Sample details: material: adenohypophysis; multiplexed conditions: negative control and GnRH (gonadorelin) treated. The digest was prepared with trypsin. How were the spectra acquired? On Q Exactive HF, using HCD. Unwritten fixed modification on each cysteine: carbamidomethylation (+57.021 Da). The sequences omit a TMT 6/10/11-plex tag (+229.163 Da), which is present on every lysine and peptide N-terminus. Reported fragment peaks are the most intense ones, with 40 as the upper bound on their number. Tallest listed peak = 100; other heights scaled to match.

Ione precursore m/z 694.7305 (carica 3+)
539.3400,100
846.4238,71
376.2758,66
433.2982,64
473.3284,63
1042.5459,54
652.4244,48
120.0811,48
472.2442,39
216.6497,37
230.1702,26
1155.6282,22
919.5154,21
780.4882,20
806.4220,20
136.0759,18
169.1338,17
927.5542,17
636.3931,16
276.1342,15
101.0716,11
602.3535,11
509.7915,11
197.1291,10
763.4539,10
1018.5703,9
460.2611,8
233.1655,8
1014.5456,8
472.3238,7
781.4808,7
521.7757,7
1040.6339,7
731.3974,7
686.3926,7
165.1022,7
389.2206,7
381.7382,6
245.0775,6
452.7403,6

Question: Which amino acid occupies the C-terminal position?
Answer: Lysine (K).

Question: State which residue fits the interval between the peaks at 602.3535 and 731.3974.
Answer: The match is glutamate (E): gap 129.0439, residue mass 129.0426.

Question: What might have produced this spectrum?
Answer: MLQEDPVLFQLYK (0.99)

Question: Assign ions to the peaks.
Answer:
101.0716 Imm-Q
120.0811 Imm-F
136.0759 Imm-Y
169.1338 internal PV-CO
197.1291 internal PV
230.1702 tag ion
245.0775 internal ED
276.1342 internal FQ
376.2758 y1
389.2206 internal LFQ
539.3400 y2
602.3535 b3
652.4244 y3
731.3974 b4
763.4539 y4-NH3
780.4882 y4
846.4238 b5
927.5542 y5
1014.5456 a7
1040.6339 y6
1042.5459 b7
1155.6282 b8

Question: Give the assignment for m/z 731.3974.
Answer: The annotation at m/z 731.3974 is b4, which stands for the first 4 residues (MLQE), charge 1+.

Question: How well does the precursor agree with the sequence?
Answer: A theoretical m/z of 694.7285 puts the error at +2.9 ppm.